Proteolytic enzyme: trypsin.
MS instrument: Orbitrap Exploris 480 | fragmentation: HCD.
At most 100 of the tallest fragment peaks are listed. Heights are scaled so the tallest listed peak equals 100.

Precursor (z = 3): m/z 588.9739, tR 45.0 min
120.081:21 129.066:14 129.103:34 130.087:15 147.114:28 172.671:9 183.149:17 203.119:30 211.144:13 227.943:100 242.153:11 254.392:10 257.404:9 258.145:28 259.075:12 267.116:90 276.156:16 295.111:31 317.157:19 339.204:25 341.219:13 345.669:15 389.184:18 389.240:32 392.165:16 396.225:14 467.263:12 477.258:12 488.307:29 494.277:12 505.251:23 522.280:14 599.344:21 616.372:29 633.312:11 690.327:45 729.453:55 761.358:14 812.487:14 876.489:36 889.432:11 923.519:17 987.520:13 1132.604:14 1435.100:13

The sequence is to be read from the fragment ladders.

Precursor at m/z 588.9739 and 3+, hence neutral mass 1763.900 Da.

y ladder (C-terminus first), start = water + proton (19.018):
y1 147.114: +128.096 = K
y2 276.156: +129.042 = E
y3 389.240: +113.084 = L/I
y4 488.307: +99.067 = V
y5 616.372: +128.065 = Q
y6 729.453: +113.081 = L/I
y7 876.489: +147.036 = M(+15.99)
y(n) 1132.604: +256.115 = perhaps Q + Q
Final y -> MH+: 632.30 = a stretch of undetermined residues

b series, N-terminal end first, starting from the mass of a proton (1.007):
b2 295.111: +294.104 = possibly F + M(+15.99), or M + Y
b3 392.165: +97.054 = P
b4 505.251: +113.086 = L/I
b5 633.312: +128.061 = Q
b6 690.327: +57.015 = G
b7 761.358: +71.031 = A
b8 889.432: +128.074 = Q

These singly charged ions give only part of the sequence: [gap 294.104]PLQGAQM(ox)LQVLEK. Read L as L or I.

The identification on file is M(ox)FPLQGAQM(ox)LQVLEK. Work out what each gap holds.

- M(ox)F: calculated 294.104, observed 294.104
Its calculated mass is 1763.895 Da, and the precursor gives 1763.900.

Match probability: 99%
Ions assigned: 120.081 imm F | 129.066 int(GA) | 129.103 y1-H2O | 130.087 y1-NH3 | 147.114 y1 | 183.149 int(PL-CO) | 211.144 int(PL) | 242.153 int(LQ) | 258.145 y2-H2O | 267.116 a2 | 276.156 y2 | 295.111 b2 | 339.204 int(PLQ) | 341.219 int(LQV) | 389.184 int(QM(ox)L) | 389.240 y3 | 392.165 b3 | 396.225 int(PLQG) | 467.263 int(PLQGA) | 477.258 a4 | 488.307 y4 | 505.251 b4 | 599.344 y5-NH3 | 616.372 y5 | 633.312 b5 | 690.327 b6 | 729.453 y6 | 761.358 b7 | 812.487 y7-CH4SO | 876.489 y7 | 889.432 b8 | 987.520 y8-NH3 | 1132.604 y10